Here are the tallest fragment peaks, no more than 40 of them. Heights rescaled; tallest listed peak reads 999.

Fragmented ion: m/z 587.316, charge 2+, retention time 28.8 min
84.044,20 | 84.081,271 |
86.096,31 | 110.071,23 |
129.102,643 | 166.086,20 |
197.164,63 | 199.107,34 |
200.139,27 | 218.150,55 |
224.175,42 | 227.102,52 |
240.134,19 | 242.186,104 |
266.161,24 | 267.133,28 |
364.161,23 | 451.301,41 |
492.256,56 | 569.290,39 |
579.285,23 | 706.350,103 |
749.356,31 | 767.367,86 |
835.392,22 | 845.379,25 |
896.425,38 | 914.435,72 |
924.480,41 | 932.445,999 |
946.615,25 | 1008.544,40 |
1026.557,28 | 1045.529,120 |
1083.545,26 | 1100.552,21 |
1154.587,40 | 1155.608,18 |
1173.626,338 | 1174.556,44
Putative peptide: KLPEHKSSTF
Probability: 99%
Modifications: none; Monoisotopic mass: 1172.6190 Da; Intensity explained: 66%; Cleavages seen: 7 of 9; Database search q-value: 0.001; Order not fixed by the main ion series: K6-S8
Explained peaks: 166.086 y1, 267.133 y2, 569.290 y5, 706.350 y6, 835.392 y7, 932.445 y8, 1045.529 y9, 242.186 b2, 1008.544 b9, 914.435 y8-H2O, 224.175 b2-H2O, 1173.626 p, 199.107 PE-CO internal, 227.102 PE internal, 266.161 HK internal, 364.161 PEH internal, 492.256 PEHK internal, 579.285 PEHKS internal, 84.044 immonium E-H2O, 84.081 immonium K-NH3, 86.096 immonium L/I, 110.071 immonium H

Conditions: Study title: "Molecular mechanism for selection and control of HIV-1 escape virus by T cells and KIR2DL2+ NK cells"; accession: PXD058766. Species listed for the study: Homo sapiens and Human immunodeficiency virus 1. Experimental condition: strain: CD4.221-C*12:02; material: B lymphoblastoid cells; treatment: HIV-1 NL4-3 infection; genotype: virus wild type; time: 3 days post infection; extract: HLA class I peptides (W6/32 immunoprecipitation); fraction: odd fraction pool. Measurement was carried out with no protease digestion. Note that the instrument was Q Exactive HF.